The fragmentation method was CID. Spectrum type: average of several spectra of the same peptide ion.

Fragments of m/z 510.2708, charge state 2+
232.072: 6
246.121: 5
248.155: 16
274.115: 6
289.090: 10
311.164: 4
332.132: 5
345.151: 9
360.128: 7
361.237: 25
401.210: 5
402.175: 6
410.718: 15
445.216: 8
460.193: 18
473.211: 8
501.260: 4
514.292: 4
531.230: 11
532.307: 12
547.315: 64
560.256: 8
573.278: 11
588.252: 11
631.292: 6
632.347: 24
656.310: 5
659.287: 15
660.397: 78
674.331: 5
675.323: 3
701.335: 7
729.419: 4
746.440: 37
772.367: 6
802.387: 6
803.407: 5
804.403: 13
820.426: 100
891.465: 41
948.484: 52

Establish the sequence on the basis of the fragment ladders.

Taking the precursor at m/z 510.2708 with its charge of 2+, we get a neutral mass of 1018.527 Da.

y series, C-terminal residue first, counted from water plus a proton (19.018):
y2 248.155: +229.137 = a gap that fits K + T (order open)
y3 361.237: +113.082 = L/I
y4 547.315: +186.078 = W
y5 660.397: +113.082 = L/I
y 820.426: +160.029 = a gap that fits C + G (order open)
y 891.465: +71.039 = A
y 948.484: +57.019 = G
Mass difference, last y ion to MH+: 71.05 = A

The b ions, taken from the N-terminus, build up from a proton (1.007):
b 360.128: +359.121 = an unassigned stretch
b 473.211: +113.083 = L/I
b 659.287: +186.076 = W
b 772.367: +113.080 = L/I
Last b ion to whole peptide (MH+, less water): 229.16 = a gap that fits K + T (order open)

What the steps support is AGA{160.029}LWL{229.137}; they leave the rest open. L = Leu or Ile.

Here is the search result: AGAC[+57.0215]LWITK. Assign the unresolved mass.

C[+57.0215] weighs 160.031, for the gap of 160.029.
TK weighs 229.143, for the gap of 229.137.
Whole peptide: calculated 1018.527 Da, measured 1018.527.

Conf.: secure
Matched peaks:
232.072  int. AC[+57.0215]
246.121  int. C[+57.0215]L-28
248.155  y2
274.115  int. C[+57.0215]L
289.090  int. GAC[+57.0215]
332.132  a4
345.151  int. AC[+57.0215]L
360.128  b4
361.237  y3
401.210  int. WIT
402.175  int. GAC[+57.0215]L
410.718  y6^2
445.216  a5
460.193  int. C[+57.0215]LW
473.211  b5
501.260  prec-18^2
514.292  int. LWIT
531.230  int. AC[+57.0215]LW
547.315  y4
573.278  int. C[+57.0215]LWI
631.292  a6
659.287  b6
660.397  y5
772.367  b7
803.407  y6-17
820.426  y6
891.465  y7
948.484  y8